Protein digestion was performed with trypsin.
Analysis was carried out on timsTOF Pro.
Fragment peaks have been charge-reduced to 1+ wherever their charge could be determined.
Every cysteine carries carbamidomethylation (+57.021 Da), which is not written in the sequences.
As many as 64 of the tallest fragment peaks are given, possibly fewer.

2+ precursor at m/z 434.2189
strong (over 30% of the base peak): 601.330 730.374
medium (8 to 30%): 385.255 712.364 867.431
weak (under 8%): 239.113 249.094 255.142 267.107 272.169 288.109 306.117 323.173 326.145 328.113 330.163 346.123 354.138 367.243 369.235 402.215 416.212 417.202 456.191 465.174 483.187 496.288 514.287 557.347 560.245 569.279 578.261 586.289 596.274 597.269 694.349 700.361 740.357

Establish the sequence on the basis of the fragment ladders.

Precursor m/z = 434.2189, charge = 2+, neutral mass = 866.423 Da.

The y series is read from the C-terminus and starts from water plus a proton (19.018):
y2 272.169: +253.151 = possibly P + R (order not shown)
y3 385.255: +113.086 = L/I
y5 601.330: +216.075 = possibly D + T, or E + S (order not shown)
y6 730.374: +129.044 = E
Subtract the last y ion from the whole peptide (MH+): 137.06 = H

b series, reading in from the N-terminus, initial value a proton (1.007):
b2 267.107: +266.100 = possibly E + H (order not shown)
b3 354.138: +87.031 = S
b4 483.187: +129.049 = E
b5 596.274: +113.087 = L/I
Last b -> MH+ - H2O (whole peptide): 253.15 = possibly P + R (order not shown)

So far the sequence reads HESEL[gap 253.151], with masses in place of the unread parts. I and L are not distinguished.

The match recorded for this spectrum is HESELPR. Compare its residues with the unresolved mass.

Gap 253.151 -> PR (253.154)
Calculated mass 866.425 Da; observed 866.423 Da.

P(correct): 98%
Fragment ions: y2 (272.169), y3 (385.255), y5 (601.330), y6 (730.374), b2 (267.107), b3 (354.138), b4 (483.187), b5 (596.274), y2-NH3 (255.142), y3-H2O (367.243), y4-H2O (496.288), y6-H2O (712.364), b2-H2O (249.094), b4-H2O (465.174), b5-H2O (578.261), a2 (239.113), a3 (326.145), prec (867.431), int(ESE-H2O) (328.113), int(SEL) (330.163), int(ESE) (346.123)